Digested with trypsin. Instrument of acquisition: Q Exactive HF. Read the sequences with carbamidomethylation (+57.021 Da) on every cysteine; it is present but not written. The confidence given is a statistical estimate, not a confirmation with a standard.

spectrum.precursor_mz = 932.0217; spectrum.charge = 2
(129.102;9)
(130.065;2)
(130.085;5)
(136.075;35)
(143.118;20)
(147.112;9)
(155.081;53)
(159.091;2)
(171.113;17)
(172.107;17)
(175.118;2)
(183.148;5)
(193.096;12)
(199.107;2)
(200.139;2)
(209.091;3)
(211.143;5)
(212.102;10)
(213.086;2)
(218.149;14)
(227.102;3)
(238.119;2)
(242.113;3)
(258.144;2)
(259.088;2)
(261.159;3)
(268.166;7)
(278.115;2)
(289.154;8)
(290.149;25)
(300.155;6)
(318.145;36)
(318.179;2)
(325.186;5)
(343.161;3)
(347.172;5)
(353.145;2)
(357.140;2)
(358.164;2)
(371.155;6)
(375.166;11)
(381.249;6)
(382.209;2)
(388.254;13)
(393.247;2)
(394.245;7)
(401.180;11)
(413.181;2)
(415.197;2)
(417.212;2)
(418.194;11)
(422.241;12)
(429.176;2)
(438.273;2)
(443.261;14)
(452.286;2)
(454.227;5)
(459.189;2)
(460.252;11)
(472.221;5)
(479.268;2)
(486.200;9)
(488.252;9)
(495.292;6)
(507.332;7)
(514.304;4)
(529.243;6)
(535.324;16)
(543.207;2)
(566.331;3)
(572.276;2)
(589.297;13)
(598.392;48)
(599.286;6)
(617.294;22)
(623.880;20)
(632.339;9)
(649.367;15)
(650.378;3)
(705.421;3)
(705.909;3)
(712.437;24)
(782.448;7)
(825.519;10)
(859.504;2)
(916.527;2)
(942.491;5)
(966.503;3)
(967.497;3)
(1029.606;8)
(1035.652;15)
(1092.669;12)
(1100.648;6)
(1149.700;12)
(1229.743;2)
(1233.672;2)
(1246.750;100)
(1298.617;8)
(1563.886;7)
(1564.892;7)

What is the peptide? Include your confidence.
* GLEPGYPGGPLLNPLGLAK | 99%

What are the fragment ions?
y1 +K at 147.112; y2 +A at 218.149; y4 +GL at 388.254; y6 +PL at 598.392; y7 +N at 712.437; y8 +L at 825.519; y10 +PL at 1035.652; y11 +G at 1092.669; y12 +G at 1149.700; y13 +P at 1246.750; y13(2+) at 623.880; y16 +PGY at 1563.886; y16(2+) at 782.448; b2 +GL at 171.113; b3 +E at 300.155; b5 +PG at 454.227; b6 +Y at 617.294; y1-18 at 129.102; y1-17 at 130.085; y2-18 at 200.139; b6-18 at 599.286; a2 at 143.118; a6 at 589.297; internal PG at 155.081; internal PL-28 at 183.148; internal EP-28 at 199.107; internal EP-18 at 209.091; internal PL at 211.143; internal NP at 212.102; internal EP at 227.102; internal GPL at 268.166; internal PGY at 318.145; internal LNP at 325.186; internal GYPG at 375.166; internal GPLL at 381.249; internal NPLG at 382.209; internal PGYP at 415.197; internal PGGPL at 422.241; internal PLLN at 438.273; internal PLGLA at 452.286; internal PGYPG at 472.221; internal PGYPGG at 529.243; internal PLLNP at 535.324; Y immonium at 136.075; y16 iso1 at 1564.892

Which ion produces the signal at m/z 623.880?
Peak at m/z 623.880, assigned y13(2+): the last 13 residues (PGGPLLNPLGLAK), charge 2+.

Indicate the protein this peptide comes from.
Chlorophyll a-b binding protein, chloroplastic (LOC100804934, I1K7Z5), residues 205 to 223.